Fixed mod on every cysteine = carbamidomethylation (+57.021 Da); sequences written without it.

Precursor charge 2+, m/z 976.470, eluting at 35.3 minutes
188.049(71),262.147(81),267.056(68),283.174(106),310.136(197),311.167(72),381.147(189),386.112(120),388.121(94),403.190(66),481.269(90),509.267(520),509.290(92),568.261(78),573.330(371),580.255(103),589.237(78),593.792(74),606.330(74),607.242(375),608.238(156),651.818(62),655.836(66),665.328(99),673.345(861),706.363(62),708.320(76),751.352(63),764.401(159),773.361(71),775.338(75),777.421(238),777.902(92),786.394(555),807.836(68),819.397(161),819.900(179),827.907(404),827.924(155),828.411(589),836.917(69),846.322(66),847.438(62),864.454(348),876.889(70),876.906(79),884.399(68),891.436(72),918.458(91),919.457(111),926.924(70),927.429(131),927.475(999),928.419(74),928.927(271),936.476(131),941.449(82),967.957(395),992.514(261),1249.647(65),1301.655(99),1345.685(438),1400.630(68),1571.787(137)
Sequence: AKT(ph)PEPGAQQSGFPTLSR (prob. 99%)
Mods: phosphorylation on T3
Calculated monoisotopic mass: 1950.9201 Da
Bond coverage: 8 of 17
Organism: Homo sapiens
Precursor neutral mass: 1950.925 Da
Order not fixed by the main ion series: A1-K2, P4-E5, P6-Q9, G12-F13, P14-L16, S17-R18
Assignments: 262.15 (y2) | 573.33 (y5) | 777.42 (y7) | 864.45 (y8) | 992.51 (y9) | 1345.69 (y13) | 673.35 (y13++) | 1571.79 (y15) | 786.39 (y15++) | 876.91 (y16++) | 381.15 (b3) | 607.24 (b5) | 847.44 (y8-NH3) | 827.91 (y16-H3PO4++) | 283.17 (b3-H3PO4) | 509.27 (b5-H3PO4) | 589.24 (b5-H2O) | 606.33 (b6-H3PO4) | 927.48 (precursor-H3PO4++) | 967.96 (precursor-NH3++) | 828.41 (y16-H3PO4++ isotope)

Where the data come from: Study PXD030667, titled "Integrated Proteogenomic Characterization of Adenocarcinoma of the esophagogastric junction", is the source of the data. The biological material was derived from Homo sapiens. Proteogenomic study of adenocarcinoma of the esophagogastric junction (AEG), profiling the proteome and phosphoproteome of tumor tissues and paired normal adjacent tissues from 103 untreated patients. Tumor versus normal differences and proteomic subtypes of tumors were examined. The protein sample was treated with trypsin for digestion. MS/MS acquired on autoflex.